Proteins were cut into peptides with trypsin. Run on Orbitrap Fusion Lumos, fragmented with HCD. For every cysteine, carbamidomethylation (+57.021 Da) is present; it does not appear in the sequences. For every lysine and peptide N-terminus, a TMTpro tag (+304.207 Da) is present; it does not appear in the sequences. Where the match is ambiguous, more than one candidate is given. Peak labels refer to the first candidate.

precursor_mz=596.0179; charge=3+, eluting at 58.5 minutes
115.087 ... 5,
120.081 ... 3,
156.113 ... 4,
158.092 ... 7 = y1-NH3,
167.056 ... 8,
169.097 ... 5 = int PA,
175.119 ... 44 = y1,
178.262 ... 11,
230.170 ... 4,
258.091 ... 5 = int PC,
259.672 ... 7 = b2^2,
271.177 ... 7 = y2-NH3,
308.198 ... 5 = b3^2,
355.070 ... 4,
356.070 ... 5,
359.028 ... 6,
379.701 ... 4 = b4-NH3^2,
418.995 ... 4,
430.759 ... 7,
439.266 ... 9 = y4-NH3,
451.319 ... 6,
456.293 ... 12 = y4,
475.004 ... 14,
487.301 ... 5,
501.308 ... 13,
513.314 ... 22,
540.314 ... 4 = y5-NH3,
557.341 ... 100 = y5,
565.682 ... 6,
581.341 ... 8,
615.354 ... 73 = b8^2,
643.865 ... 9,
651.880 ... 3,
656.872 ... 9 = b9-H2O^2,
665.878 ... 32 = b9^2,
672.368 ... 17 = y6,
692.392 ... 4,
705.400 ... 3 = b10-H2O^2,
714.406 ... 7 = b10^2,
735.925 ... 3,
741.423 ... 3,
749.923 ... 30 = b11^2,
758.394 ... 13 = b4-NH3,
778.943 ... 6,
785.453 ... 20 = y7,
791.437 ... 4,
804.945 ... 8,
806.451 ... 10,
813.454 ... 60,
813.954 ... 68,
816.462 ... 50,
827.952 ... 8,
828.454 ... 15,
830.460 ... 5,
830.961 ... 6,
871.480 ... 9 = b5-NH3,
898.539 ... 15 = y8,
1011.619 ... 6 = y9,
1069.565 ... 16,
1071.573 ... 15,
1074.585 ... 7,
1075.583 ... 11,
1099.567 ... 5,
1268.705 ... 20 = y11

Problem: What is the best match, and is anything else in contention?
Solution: GRPCLILDTPALR, 99%

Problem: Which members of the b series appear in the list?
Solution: b2, b3, b8, b9, b10 and b11.

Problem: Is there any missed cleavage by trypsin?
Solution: Zero missed sites.